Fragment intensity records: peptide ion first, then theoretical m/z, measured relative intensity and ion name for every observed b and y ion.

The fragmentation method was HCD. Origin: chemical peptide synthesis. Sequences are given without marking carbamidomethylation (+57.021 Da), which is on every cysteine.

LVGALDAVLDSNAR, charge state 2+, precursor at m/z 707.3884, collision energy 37
175.119|22.0 = y1,213.160|41.0 = b2,246.156|5.0 = y2,270.181|61.0 = b3,341.218|20.0 = b4
360.199|5.0 = y3,447.231|100.0 = y4,562.258|32.0 = y5,569.329|1.0 = b6,640.366|3.0 = b7
675.342|66.0 = y6,774.410|42.0 = y7,845.448|70.0 = y8,960.474|74.0 = y9,1073.559|37.0 = y10
1144.596|7.0 = y11,1201.617|63.0 = y12,1300.686|3.0 = y13

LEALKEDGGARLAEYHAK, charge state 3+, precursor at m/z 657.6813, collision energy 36
147.113|26.0 = y1,218.150|42.0 = y2,243.134|100.0 = b2,314.171|75.0 = b3,355.209|18.0 = y3
427.255|4.0 = b4,518.272|20.0 = y4,586.812|38.0 = y11++,644.326|24.0 = y12++,684.393|3.0 = b6
708.847|67.0 = y13++,718.352|9.0 = y6,727.386|24.0 = b14++,772.894|65.0 = y14++,799.420|5.0 = b7
808.918|25.0 = b15++,829.436|26.0 = y15++,831.436|5.0 = y7,856.441|11.0 = b8,864.955|30.0 = y16++
877.447|3.0 = b16++,929.476|11.0 = y17++,1287.644|4.0 = y12

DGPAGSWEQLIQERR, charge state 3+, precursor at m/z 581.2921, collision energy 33
166.114|2.0 = y2++,173.056|2.0 = b2,175.119|6.0 = y1,270.108|11.0 = b3,331.220|5.0 = y2
341.146|2.0 = b4,471.778|6.0 = y7++,536.299|5.0 = y8++,629.339|12.0 = y9++,672.855|20.0 = y10++
701.365|100.0 = y11++,736.884|70.0 = y12++,785.410|14.0 = y13++,813.921|1.0 = y14++

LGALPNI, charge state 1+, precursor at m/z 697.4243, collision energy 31
171.113|6.0 = b2,242.150|33.0 = b3,246.145|13.0 = y2,343.198|100.0 = y3,355.234|3.0 = b4
456.282|6.0 = y4,566.330|1.0 = b6

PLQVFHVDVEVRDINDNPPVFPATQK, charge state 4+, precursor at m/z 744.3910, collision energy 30
147.113|9.7 = y1,211.144|21.0 = b2,272.658|8.1 = y5++,275.171|8.1 = y2,339.203|38.7 = b3
346.192|1.6 = y6++,361.703|9.7 = b6++,376.219|11.3 = y3,411.237|3.2 = b7++,438.271|17.7 = b4
444.253|17.7 = y8++,447.256|1.6 = y4,468.751|4.8 = b8++,492.779|90.3 = y9++,512.272|4.8 = b13+++
544.309|74.2 = y5,585.340|14.5 = b5,626.323|17.7 = b16+++,632.340|3.2 = b11++,647.334|1.6 = y17+++
664.336|16.1 = y12++,691.377|43.6 = y6,710.391|4.8 = b12++,722.398|19.4 = b6,767.904|6.5 = b13++
790.446|16.1 = y7,821.467|8.1 = b7,824.446|4.8 = b14++,856.442|4.8 = y15++,881.468|6.5 = b15++
887.499|100.0 = y8,905.976|1.6 = y16++,936.494|8.1 = b8,938.981|48.4 = b16++,970.497|1.6 = y17++
984.551|32.3 = y9,996.003|100.0 = b17++,1035.562|1.6 = b9,1077.545|4.8 = y19++,1127.079|3.2 = y20++
1142.590|4.8 = b20++,1164.605|3.2 = b10

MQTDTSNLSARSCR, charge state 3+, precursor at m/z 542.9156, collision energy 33
175.119|3.0 = y1,260.106|13.0 = b2,361.154|1.0 = b3,368.680|2.0 = y6++,422.182|2.0 = y3
425.222|2.0 = y7++,482.243|3.0 = y8++,525.759|10.0 = y9++,576.283|41.0 = y10++,633.796|22.0 = y11++
684.320|100.0 = y12++,736.352|1.0 = y6,748.350|15.0 = y13++

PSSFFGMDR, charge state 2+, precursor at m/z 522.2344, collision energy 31
175.119|17.0 = y1,185.092|24.0 = b2,272.124|10.0 = b3,290.146|2.0 = y2,419.193|4.0 = b4
421.186|7.0 = y3,478.208|32.0 = y4,625.276|47.0 = y5,772.345|28.0 = y6,859.377|77.0 = y7
869.350|1.0 = b8,946.409|100.0 = y8

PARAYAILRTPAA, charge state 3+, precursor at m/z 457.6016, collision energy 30
161.092|6.0 = y2,169.097|5.0 = b2,258.145|8.0 = y3,280.153|11.0 = b5++,315.672|22.0 = b6++
325.198|3.0 = b3,371.235|3.0 = y7++,396.235|3.0 = b4,506.806|22.0 = b9++,515.294|24.0 = y5
557.330|100.0 = b10++,559.299|15.0 = b5,601.854|4.0 = y11++,605.856|4.0 = b11++,628.378|92.0 = y6
630.336|87.0 = b6,637.372|23.0 = y12++,641.375|68.0 = b12++,741.462|21.0 = y7,743.420|19.0 = b7
812.499|7.0 = y8

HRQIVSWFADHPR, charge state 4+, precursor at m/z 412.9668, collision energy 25
147.587|7.0 = b2++,175.119|17.0 = y1,205.119|39.0 = y3++,211.617|20.0 = b3++,262.632|12.0 = y4++
268.159|56.0 = b4++,272.172|100.0 = y2,294.167|12.0 = b2,298.151|15.0 = y5++,317.693|51.0 = b5++
361.209|22.0 = b6++,371.685|27.0 = y6++,372.186|7.0 = y9+++,409.231|79.0 = y3,422.226|11.0 = b3
454.248|59.0 = b7++,459.899|15.0 = b11+++,464.725|15.0 = y7++,504.600|10.0 = y12+++,508.241|49.0 = y8++
524.258|58.0 = y4,527.783|38.0 = b8++,535.310|26.0 = b4,557.775|12.0 = y9++,563.301|15.0 = b9++
595.295|74.0 = y5,620.815|43.0 = b10++,634.378|22.0 = b5,721.410|18.0 = b6,742.363|50.0 = y6
907.490|14.0 = b7